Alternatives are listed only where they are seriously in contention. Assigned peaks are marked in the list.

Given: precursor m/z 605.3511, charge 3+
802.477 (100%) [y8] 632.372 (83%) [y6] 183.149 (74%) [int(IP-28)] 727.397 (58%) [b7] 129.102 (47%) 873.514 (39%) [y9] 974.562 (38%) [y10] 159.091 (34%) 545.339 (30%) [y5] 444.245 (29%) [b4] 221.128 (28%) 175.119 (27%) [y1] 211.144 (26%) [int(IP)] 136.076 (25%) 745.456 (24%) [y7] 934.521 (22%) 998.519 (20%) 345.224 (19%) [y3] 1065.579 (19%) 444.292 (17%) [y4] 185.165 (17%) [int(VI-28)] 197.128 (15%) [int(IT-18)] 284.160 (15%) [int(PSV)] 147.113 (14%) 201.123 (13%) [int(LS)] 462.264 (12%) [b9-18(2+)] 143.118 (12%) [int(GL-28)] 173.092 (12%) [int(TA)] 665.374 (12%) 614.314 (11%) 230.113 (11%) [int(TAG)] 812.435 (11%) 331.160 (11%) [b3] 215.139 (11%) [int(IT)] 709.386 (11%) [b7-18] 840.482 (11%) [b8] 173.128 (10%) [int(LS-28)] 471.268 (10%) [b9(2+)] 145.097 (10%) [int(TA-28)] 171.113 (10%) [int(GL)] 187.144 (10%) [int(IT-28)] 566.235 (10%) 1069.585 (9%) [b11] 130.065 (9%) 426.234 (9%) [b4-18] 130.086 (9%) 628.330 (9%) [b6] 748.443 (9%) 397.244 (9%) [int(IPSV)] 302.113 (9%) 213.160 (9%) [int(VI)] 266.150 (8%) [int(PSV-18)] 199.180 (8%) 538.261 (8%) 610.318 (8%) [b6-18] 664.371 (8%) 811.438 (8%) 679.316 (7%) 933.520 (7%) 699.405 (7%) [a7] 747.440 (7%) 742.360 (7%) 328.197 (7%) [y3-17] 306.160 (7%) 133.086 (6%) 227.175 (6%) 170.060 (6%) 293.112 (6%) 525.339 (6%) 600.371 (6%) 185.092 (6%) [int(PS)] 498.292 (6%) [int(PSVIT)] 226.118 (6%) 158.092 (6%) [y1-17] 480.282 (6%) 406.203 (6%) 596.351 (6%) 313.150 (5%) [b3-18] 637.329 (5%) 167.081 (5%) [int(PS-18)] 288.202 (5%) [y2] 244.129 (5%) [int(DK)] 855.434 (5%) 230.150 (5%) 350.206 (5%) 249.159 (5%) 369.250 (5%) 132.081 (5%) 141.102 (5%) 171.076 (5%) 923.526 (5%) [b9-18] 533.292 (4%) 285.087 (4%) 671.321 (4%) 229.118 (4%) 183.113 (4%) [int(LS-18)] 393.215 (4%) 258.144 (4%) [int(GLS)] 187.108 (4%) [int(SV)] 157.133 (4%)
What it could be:
1. SDKIPSVITAGLSTVGLR (prob. 99%)
Modifications: none | Molecular formula: C79H140N22O26 | Calculated monoisotopic mass: 1813.0309 Da | Mass error: +0.3 ppm | Explained intensity: 65% | Bonds covered: 14 of 17 | Protein: Threonylcarbamoyl-AMP synthase (Cthe_2595, A3DIL6) | Residues: 106-123 | Taxon: Acetivibrio thermocellus | Precursor neutral mass: 1813.031 Da | Order not fixed by the main ion series: S1-K3, P5-S6

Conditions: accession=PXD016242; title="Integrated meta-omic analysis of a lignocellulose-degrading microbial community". The sample: organism: SEM1b microbial consortium (Ruminiclostridium thermocellum, Coprothermobacter proteolyticus, Methanothermobacter thermautotrophicus and others); material: cells from culture; medium: spruce cellulose medium; time: 13 h. Protease used: trypsin. These are HCD spectra acquired on Q Exactive.